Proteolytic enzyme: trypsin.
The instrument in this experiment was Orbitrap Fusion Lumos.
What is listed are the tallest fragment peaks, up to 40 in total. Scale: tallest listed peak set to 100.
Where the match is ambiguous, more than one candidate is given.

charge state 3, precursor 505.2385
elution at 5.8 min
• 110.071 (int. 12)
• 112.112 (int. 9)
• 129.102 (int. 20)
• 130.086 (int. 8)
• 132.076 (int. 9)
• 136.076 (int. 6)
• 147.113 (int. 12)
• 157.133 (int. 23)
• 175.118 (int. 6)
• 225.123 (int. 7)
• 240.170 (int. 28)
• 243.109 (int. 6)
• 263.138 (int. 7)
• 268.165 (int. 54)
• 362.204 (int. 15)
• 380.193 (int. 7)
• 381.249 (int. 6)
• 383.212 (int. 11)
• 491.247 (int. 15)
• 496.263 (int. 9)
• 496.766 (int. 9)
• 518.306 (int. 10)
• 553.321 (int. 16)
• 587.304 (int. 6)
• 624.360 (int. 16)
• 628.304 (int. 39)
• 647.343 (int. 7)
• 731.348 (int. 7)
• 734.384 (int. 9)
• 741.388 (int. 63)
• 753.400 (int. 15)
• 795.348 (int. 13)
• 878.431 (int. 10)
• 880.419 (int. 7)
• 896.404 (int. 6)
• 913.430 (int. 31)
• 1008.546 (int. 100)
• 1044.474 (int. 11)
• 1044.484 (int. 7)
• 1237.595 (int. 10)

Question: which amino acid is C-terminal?
Arginine, i.e. R.

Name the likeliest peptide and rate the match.
1) NQQVMC[+57.0215]EAGLHAR 99%

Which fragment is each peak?
913.430 is y8+ | 553.321 is y5+ | 624.360 is y6+ | 753.400 is y7+ | 110.071 is immonium H | 1044.474 is y9+ | 383.212 is y3+ | 243.109 is b2+ | 896.404 is y8-NH3+ | 175.118 is y1+

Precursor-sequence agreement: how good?
The calculated m/z is 505.2381, so the error is +0.7 ppm.

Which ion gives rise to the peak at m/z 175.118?
m/z 175.118 is assigned as y1+, that is, the last residue (R), charge 1+.

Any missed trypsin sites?
None were missed.

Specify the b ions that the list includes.
b2.